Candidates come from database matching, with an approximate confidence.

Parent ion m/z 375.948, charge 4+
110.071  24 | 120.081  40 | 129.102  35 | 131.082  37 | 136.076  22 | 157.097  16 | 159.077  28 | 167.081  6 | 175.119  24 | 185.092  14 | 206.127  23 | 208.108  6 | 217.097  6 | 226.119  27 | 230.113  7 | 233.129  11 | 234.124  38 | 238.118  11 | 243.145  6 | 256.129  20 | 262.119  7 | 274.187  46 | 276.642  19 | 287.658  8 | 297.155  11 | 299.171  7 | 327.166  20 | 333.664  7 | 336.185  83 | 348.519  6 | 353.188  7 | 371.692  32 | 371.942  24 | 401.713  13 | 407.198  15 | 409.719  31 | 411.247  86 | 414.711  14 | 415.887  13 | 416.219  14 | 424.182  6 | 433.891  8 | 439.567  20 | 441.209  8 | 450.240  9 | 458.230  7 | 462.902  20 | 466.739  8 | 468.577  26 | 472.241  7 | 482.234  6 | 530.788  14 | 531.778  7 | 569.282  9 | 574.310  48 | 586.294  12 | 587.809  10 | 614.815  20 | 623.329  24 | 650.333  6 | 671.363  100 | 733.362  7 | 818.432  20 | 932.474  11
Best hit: PSAANKNFPYHVR
Reliability: very high, 99%
Close rivals: nothing close
Formula: C68H101N21O18
Explained intensity: 83%
Bonds covered: 12 of 12
Measured neutral mass: 1499.763 Da
Fragment assignments: 110.071: imm. H, 120.081: imm. F, 131.082: int SA-CO, 136.076: imm. Y, 157.097: a2, 159.077: int SA, 167.081: b2-H2O, 175.119: y1, 185.092: b2, 206.127: y3^2+, 230.113: int SAA, 234.124: int NF-CO, 238.118: b3-H2O, 243.145: int NK, 256.129: b3, 262.119: int NF, 274.187: y2, 276.642: b6-NH3^2+, 287.658: y4^2+, 299.171: a4, 327.166: b4, 333.664: b7-NH3^2+, 336.185: y5^2+, 371.692: prec-NH3^4+, 371.942: prec-NH3^4+ 13C, 407.198: b8-NH3^2+, 409.719: y6^2+, 411.247: y3, 415.887: y10^3+, 416.219: y10^3+ 13C, 424.182: b5-NH3, 439.567: y11^3+, 441.209: b5, 458.230: y7-NH3^2+, 466.739: y7^2+, 468.577: y12^3+, 530.788: y8^2+, 574.310: y4, 587.809: y9^2+, 614.815: y10-NH3^2+, 623.329: y10^2+, 650.333: y11-NH3^2+, 671.363: y5, 818.432: y6, 932.474: y7

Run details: Sample details: run type: standard. Fragmentation technique: HCD. The sample consists of synthetic peptides.